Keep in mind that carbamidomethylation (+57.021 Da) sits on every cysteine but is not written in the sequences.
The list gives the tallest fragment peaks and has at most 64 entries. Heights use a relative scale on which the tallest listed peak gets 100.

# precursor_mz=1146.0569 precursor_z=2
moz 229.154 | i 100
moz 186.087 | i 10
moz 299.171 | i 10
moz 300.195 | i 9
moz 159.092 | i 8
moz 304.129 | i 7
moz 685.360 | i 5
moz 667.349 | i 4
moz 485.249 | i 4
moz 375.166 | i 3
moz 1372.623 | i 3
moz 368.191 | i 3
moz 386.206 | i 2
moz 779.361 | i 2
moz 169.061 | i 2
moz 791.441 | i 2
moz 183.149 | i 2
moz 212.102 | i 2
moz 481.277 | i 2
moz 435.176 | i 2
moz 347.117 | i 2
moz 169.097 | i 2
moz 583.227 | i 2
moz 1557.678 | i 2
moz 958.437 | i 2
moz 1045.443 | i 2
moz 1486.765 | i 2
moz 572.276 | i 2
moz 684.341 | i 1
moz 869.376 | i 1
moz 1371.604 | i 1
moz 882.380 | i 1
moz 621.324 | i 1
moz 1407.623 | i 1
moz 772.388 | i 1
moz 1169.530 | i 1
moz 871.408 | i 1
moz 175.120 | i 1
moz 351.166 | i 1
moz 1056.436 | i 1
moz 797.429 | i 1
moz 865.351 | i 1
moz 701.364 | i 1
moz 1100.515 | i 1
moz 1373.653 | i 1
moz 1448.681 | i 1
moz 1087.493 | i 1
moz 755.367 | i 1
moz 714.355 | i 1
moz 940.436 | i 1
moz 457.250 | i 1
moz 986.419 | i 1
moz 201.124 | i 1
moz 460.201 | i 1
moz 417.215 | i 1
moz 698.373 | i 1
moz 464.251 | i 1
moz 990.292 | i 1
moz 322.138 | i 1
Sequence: GQIWSLSGEQGNNWLYGTAPI
ID confidence: 0.99
PTMs: none; Matched intensity: 74%; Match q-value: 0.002; Protein: Uncharacterized protein (NEMVEDRAFT_v1g198667, A7RL30); Position in protein: 2357-2377; Protein's organism: Nematostella vectensis
Annotated peaks:
mz,ion
159.092,Imm-W
169.061,b2-NH3+
169.097,internal AP
186.087,b2+
201.124,internal SL
229.154,y2+
299.171,b3+
300.195,y3+
304.129,internal YGT-H2O
322.138,internal YGT
485.249,b4+
572.276,b5+
621.324,y6+
667.349,b6-H2O+
685.360,b6+
755.367,b7-NH3+
772.388,b7+
940.436,b9-H2O+
1371.604,b13+
1557.678,b14+

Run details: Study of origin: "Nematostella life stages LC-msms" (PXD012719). Species sampled: Nematostella vectensis. The proteins were cleaved with trypsin. Tandem mass spectra were obtained on Q Exactive. Fragment m/z values are singly charged equivalents where a charge could be assigned, and as recorded otherwise.